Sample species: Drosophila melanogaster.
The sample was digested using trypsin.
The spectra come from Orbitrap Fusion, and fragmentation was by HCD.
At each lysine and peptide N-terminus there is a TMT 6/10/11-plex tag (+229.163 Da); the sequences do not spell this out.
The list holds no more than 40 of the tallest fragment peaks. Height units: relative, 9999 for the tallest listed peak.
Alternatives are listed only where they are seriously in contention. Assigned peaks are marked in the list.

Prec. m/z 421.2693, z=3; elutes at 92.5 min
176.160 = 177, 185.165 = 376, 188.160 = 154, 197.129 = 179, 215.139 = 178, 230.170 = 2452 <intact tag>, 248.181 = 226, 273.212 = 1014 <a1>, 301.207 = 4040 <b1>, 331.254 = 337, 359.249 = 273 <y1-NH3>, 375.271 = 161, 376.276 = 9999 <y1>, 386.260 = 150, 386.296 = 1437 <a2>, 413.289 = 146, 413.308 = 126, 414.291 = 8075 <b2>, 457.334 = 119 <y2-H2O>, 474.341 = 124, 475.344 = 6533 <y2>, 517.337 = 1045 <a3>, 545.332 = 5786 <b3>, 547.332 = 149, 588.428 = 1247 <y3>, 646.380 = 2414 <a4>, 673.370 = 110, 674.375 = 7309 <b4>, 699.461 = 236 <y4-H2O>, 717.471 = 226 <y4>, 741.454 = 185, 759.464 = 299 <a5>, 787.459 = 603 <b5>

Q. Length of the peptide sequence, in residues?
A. Residue count: 7.

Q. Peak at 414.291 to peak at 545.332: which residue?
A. The match is methionine (M): gap 131.041, residue mass 131.040.

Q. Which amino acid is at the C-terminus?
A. Lysine, symbol K.

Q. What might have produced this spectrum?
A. ALMELVK
Confidence: near certain

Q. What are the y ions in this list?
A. y1, y2, y3 and y4.

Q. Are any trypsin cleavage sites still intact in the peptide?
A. None present.

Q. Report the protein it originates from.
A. Delta-1-pyrroline-5-carboxylate synthase (P5CS, Q9VNW6), residues 501 to 507.

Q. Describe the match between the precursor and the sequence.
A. Calculation gives m/z 421.2700, hence an error of -1.6 ppm.